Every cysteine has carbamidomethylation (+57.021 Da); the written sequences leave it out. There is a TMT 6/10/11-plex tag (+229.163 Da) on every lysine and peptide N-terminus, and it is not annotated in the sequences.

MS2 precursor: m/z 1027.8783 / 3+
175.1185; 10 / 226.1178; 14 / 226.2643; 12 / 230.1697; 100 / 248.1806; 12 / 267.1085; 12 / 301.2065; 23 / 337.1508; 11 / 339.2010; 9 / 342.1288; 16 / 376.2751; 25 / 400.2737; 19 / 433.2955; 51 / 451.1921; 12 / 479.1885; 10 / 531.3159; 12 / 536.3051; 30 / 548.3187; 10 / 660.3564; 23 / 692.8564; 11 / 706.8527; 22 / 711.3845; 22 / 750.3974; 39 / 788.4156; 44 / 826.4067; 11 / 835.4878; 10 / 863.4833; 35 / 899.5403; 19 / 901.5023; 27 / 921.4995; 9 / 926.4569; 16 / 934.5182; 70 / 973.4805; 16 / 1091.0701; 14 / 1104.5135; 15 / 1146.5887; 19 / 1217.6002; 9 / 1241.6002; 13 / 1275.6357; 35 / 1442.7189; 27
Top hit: AVMEQIPEIQKDSLDQFDCK [99%]
Backbone bonds with an ion: 10 of 19
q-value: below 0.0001
Protein match: Exportin-5 (XPO5, Q9HAV4)
Location: 1113-1132
Protein's organism: Homo sapiens
Neutral mass: 3080.613 Da
Labelled peaks:
175.1185; 10 none / 226.1178; 14 none / 226.2643; 12 none / 230.1697; 100 whole tag / 248.1806; 12 none / 267.1085; 12 none / 301.2065; 23 b1 / 337.1508; 11 none / 339.2010; 9 int. QIP / 342.1288; 16 none / 376.2751; 25 y1 / 400.2737; 19 b2 / 433.2955; 51 none / 451.1921; 12 none / 479.1885; 10 none / 531.3159; 12 b3 / 536.3051; 30 y2 / 548.3187; 10 none / 660.3564; 23 b4 / 692.8564; 11 none / 706.8527; 22 none / 711.3845; 22 none / 750.3974; 39 none / 788.4156; 44 b5 / 826.4067; 11 none / 835.4878; 10 none / 863.4833; 35 none / 899.5403; 19 none / 901.5023; 27 b6 / 921.4995; 9 none / 926.4569; 16 y5 / 934.5182; 70 none / 973.4805; 16 none / 1091.0701; 14 y14++ / 1104.5135; 15 none / 1146.5887; 19 none / 1217.6002; 9 none / 1241.6002; 13 y8 / 1275.6357; 35 none / 1442.7189; 27 none

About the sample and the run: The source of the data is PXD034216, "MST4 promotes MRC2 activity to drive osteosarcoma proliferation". Organism of origin: Homo sapiens. Peptides were produced with trypsin as the protease. Instrument: Orbitrap Fusion; fragmentation: HCD.